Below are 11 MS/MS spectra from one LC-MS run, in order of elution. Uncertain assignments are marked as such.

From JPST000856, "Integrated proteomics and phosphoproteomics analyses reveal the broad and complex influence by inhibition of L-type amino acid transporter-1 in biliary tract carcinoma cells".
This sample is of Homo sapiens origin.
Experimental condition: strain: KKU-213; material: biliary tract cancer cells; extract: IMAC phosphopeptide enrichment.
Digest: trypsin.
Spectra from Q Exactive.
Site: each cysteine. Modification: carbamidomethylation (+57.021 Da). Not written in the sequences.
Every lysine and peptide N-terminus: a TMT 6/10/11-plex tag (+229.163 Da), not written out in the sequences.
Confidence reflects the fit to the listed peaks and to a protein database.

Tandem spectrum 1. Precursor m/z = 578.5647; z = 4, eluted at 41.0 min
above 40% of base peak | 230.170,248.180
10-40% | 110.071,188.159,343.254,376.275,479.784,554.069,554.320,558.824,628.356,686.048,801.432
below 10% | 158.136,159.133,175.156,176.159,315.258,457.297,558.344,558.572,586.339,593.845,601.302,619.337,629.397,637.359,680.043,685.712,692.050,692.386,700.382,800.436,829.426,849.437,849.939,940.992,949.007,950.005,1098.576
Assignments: 376.275 [y1], 479.784 [y6^2], 343.254 [b1], 457.297 [b2], 586.339 [b3], 700.382 [b4], 829.426 [b5], 593.845 [b6^2], 629.397 [y3-NH3], 628.356 [b7-H3PO4^2], 315.258 [a1], 558.344 [a3], 801.432 [a5], 554.069 [precursor-H3PO4^4], 230.170 [whole tag], 554.320 [precursor-H3PO4^4+i]
Leading candidate: INENEKS[Phospho]PSQNRK (confidence 98%)
Backbone bonds with an ion: 8 of 12 | Observed mass: 2310.230 Da

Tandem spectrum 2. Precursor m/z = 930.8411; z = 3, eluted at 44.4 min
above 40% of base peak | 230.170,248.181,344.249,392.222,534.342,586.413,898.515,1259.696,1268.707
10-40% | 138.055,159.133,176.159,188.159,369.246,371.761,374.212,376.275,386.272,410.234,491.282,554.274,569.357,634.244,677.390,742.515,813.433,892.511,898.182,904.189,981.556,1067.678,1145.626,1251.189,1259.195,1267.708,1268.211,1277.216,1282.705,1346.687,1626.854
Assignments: 376.275 [y1], 586.413 [y3], 742.515 [y4], 371.761 [y4^2], 1067.678 [y7], 534.342 [y7^2], 386.272 [b1], 1346.687 [y9-NH3], 813.433 [b10-H3PO4^2], 898.182 [precursor-H3PO4^3], 569.357 [PNK internal], 230.170 [whole tag], 898.515 [precursor-H3PO4^3+i]
Leading candidate: RPNKQEESES[Phospho]PVERPLK (confidence 80%) or RPNKQEES[Phospho]ESPVERPLK (confidence 10%)
Observed mass: 2789.501 Da

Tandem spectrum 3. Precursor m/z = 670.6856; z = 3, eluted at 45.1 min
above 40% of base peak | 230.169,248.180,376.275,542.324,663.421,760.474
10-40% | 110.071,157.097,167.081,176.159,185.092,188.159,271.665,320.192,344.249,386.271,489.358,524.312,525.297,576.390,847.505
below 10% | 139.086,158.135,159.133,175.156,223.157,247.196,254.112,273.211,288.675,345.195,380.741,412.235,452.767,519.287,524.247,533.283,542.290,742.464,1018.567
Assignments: 376.275 [y1], 489.358 [y2], 576.390 [y3], 663.421 [y4], 760.474 [y5], 380.741 [y5^2], 847.505 [y6], 1018.567 [y8], 386.271 [b1], 742.464 [y5-H2O], 542.324 [b3-H3PO4], 271.665 [b3-H3PO4^2], 320.192 [b4-H3PO4^2], 412.235 [b6-H3PO4^2], 533.283 [b9-H3PO4^2], 157.097 [PS-CO internal], 167.081 [PS-H2O internal], 185.092 [PS internal], 524.247 [PPSAGN internal], 230.169 [whole tag]
Leading candidate: RSS[Phospho]PPSAGNSPSSLK (confidence 85%) or RS[Phospho]SPPSAGNSPSSLK (confidence 15%)
Backbone bonds with an ion: 8 of 14 | Observed mass: 2009.035 Da

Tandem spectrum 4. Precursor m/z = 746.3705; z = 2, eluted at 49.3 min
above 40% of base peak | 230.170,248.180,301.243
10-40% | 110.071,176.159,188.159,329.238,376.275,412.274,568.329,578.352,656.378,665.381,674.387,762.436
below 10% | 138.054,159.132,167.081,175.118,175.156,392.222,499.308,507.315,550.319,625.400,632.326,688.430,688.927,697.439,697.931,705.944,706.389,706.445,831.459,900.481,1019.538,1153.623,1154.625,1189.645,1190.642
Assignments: 376.275 [y1], 507.315 [y2], 578.352 [y3], 665.381 [y4], 762.436 [y5], 329.238 [b1], 831.459 [y6-H3PO4], 412.274 [b2-CH4SO], 499.308 [b3-CH4SO], 632.326 [b4-H3PO4], 301.243 [a1], 230.170 [whole tag]
Leading candidate: VM[Oxidation]SS[Phospho]PSAMK (confidence 85%) or VM[Oxidation]S[Phospho]SPSAMK (confidence 10%)
Backbone bonds with an ion: 6 of 8 | Observed mass: 1490.726 Da

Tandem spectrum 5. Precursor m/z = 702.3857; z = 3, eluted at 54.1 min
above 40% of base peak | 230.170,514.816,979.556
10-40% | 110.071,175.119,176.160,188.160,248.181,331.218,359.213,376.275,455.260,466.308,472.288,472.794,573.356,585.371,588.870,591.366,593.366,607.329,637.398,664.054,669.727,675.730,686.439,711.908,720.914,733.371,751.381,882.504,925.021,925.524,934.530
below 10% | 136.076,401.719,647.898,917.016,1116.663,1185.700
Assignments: 175.119 [y1], 472.288 [y4], 585.371 [y5], 882.504 [y8], 979.556 [y9], 455.260 [y4-NH3], 514.816 [b5-H3PO4^2], 711.908 [b9-H3PO4^2], 669.727 [precursor-H3PO4^3], 230.170 [whole tag]
Leading candidate: KRSES[Phospho]PPAELPSLR (confidence 85%) or something else (confidence 15%)
Backbone bonds with an ion: 5 of 13 | Observed mass: 2104.135 Da

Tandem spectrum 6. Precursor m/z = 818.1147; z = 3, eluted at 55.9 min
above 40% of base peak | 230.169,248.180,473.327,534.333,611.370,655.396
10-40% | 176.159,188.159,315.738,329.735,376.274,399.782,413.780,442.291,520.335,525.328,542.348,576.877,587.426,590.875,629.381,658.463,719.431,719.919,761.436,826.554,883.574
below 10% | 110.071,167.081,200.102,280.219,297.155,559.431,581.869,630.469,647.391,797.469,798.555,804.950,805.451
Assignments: 376.274 [y1], 473.327 [y2], 647.391 [y4], 587.426 [b1], 658.463 [b2], 329.735 [b2^2], 826.554 [b4], 413.780 [b4^2], 883.574 [b5], 442.291 [b5^2], 534.333 [b7^2], 590.875 [b8^2], 655.396 [b9^2], 719.919 [b10^2], 542.348 [y3-H2O], 629.381 [y4-H2O], 525.328 [b7-H2O^2], 581.869 [b8-H2O^2], 761.436 [b11-H3PO4^2], 804.950 [b12-H3PO4^2], 559.431 [a1], 630.469 [a2], 798.555 [a4], 297.155 [APAG internal], 230.169 [whole tag], 805.451 [b12-H3PO4^2+i]
Leading candidate: KAPAGPSLEET[Phospho]SVSSPK (confidence 55%) or KAPAGPSLEETSVSS[Phospho]PK (confidence 35%) or KAPAGPSLEETS[Phospho]VSSPK (confidence 10%)
Observed mass: 2451.322 Da

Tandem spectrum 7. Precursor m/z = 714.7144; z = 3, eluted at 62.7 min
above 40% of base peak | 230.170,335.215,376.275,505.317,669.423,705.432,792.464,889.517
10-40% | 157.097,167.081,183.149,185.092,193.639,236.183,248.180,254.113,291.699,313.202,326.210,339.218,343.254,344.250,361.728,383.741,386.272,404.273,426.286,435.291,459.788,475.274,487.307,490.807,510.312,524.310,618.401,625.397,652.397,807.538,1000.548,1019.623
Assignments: 376.275 [y1], 505.317 [y2], 618.401 [y3], 705.432 [y4], 792.464 [y5], 889.517 [y6], 386.272 [b1], 193.639 [b1^2], 487.307 [y2-H2O], 1000.548 [y7-H2O], 291.699 [b3-H3PO4^2], 669.423 [b4-H3PO4], 335.215 [b4-H3PO4^2], 383.741 [b5-H3PO4^2], 157.097 [SP-CO internal], 167.081 [SP-H2O internal], 185.092 [SP internal], 230.170 [whole tag]
Leading candidate: RIT[Phospho]SPLM[Oxidation]EPSSIEK (confidence 55%) or RITS[Phospho]PLM[Oxidation]EPSSIEK (confidence 40%)
Observed mass: 2141.121 Da

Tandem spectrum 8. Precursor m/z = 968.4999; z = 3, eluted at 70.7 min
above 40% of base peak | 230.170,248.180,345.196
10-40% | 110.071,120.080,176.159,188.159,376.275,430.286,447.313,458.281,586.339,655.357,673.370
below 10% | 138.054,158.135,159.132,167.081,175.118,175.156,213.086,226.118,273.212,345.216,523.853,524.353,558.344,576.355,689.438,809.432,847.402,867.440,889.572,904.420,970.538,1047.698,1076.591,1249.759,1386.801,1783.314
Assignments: 376.275 [y1], 447.313 [y2], 576.355 [y3], 689.438 [y4], 523.853 [y5^2], 345.196 [b1], 458.281 [b2], 586.339 [b3], 655.357 [b4-H3PO4], 867.440 [b6-H3PO4], 430.286 [a2], 558.344 [a3], 213.086 [PD internal], 110.071 [imm H], 120.080 [imm F], 230.170 [whole tag], 524.353 [y5^2+i]
Leading candidate: DLQS[Phospho]PDFTTGFHSDKIEAK (confidence 55%) or DLQSPDFTTGFHS[Phospho]DKIEAK (confidence 15%) or DLQSPDFT[Phospho]TGFHSDKIEAK (confidence 15%) or DLQSPDFTT[Phospho]GFHSDKIEAK (confidence 10%)
Observed mass: 2902.478 Da

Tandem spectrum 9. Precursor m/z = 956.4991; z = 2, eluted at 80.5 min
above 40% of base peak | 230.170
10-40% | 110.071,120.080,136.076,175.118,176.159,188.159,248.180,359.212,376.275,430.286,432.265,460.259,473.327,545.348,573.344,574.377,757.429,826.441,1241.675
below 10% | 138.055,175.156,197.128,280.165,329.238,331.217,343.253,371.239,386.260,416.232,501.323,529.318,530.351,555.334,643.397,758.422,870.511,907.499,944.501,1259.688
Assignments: 376.275 [y1], 574.377 [y3], 359.212 [b1], 460.259 [b2], 573.344 [b3], 757.429 [b5], 870.511 [b6], 643.397 [y4-H3PO4], 758.422 [y5-H3PO4], 944.501 [y6-H3PO4], 1241.675 [y9-H3PO4], 555.334 [b3-H2O], 331.217 [a1], 432.265 [a2], 545.348 [a3], 907.499 [precursor-H3PO4^2], 230.170 [whole tag]
Leading candidate: ETLPSIWDS[Phospho]PTK (confidence 98%)
Backbone bonds with an ion: 7 of 11 | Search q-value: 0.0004 | Observed mass: 1910.984 Da

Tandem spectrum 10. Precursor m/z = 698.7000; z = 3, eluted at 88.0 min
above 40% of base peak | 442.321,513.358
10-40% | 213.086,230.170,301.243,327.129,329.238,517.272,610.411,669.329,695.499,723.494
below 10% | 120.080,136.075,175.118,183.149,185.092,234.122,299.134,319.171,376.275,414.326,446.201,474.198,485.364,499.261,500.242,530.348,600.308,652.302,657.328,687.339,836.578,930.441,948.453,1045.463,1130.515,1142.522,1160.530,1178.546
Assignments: 175.118 [y1], 319.171 [y3], 517.272 [y5], 329.238 [b1], 442.321 [b2], 513.358 [b3], 610.411 [b4], 723.494 [b5], 836.578 [b6], 499.261 [y5-H2O], 500.242 [y5-NH3], 600.308 [y6-H3PO4], 687.339 [y7-H3PO4], 948.453 [y9-H3PO4], 1160.530 [y11-H3PO4], 301.243 [a1], 414.326 [a2], 485.364 [a3], 695.499 [a5], 185.092 [PD-CO internal], 213.086 [PD internal], 327.129 [PDN internal], 474.198 [PDNF internal], 120.080 [imm F], 230.170 [whole tag]
Leading candidate: VLAPILPDNFST[Phospho]PTGSR (confidence 90%) or VLAPILPDNFS[Phospho]TPTGSR (confidence 5%)
Backbone bonds with an ion: 9 of 16 | Observed mass: 2093.078 Da

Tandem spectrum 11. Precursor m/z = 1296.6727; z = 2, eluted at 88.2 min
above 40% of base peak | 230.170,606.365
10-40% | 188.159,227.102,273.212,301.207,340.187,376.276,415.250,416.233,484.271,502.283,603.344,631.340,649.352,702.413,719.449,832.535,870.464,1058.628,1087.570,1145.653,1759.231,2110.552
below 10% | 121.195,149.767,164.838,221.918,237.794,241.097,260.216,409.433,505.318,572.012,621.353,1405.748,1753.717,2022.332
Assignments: 376.276 [y1], 505.318 [y2], 606.365 [y3], 719.449 [y4], 832.535 [y5], 1058.628 [y7], 1145.653 [y8], 301.207 [b1], 415.250 [b2], 502.283 [b3], 649.352 [b4], 484.271 [b3-H2O], 631.340 [b4-H2O], 1087.570 [b9-H3PO4], 273.212 [a1], 621.353 [a4], 227.102 [PE internal], 340.187 [PEL internal], 230.170 [whole tag]
Leading candidate: ANSFVGT[Phospho]AQYVSPELLTEK (confidence 90%)
Backbone bonds with an ion: 11 of 18 | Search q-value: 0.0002 | Observed mass: 2591.331 Da